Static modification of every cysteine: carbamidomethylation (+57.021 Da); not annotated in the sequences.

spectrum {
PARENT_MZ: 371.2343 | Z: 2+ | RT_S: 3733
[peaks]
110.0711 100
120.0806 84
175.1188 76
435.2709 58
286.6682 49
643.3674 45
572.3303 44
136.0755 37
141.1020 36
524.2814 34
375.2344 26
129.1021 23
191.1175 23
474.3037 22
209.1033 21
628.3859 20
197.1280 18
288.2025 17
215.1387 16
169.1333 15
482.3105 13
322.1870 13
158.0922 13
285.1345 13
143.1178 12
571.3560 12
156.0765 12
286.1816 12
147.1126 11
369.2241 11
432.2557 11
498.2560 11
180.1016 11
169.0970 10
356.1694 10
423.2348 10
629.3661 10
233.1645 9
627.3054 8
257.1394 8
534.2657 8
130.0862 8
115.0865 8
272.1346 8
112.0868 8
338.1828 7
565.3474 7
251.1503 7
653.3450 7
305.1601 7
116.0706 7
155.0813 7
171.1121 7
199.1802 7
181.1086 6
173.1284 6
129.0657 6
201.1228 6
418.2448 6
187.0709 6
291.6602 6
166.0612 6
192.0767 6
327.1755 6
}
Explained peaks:
175.1188 y(1) +R
375.2344 y(3) +LS
474.3037 y(4) +V
571.3560 y(5) +P
286.1816 y(5)(2+)
171.1121 b(2) +LG
158.0922 y(1)-NH3
143.1178 a(2)
112.0868 imm R-NH3
Best match: LGPVLSR
Assignment confidence: fairly confident
Mods: none | Precursor error: -0.6 ppm | Bonds covered: 4 of 6 | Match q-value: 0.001 | Protein match: SAM and SH3 domain-containing protein 1 (Sash1, P59808) | Position in protein: 1060-1066 | Organism: Mus musculus | Measured neutral mass: 740.454 Da | Order not fixed by the main ion series: L1-G2, L5-S6

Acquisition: organism=Mus musculus. Enzyme: trypsin. The instrument in this experiment was Orbitrap Exploris 480; ions were fragmented by HCD.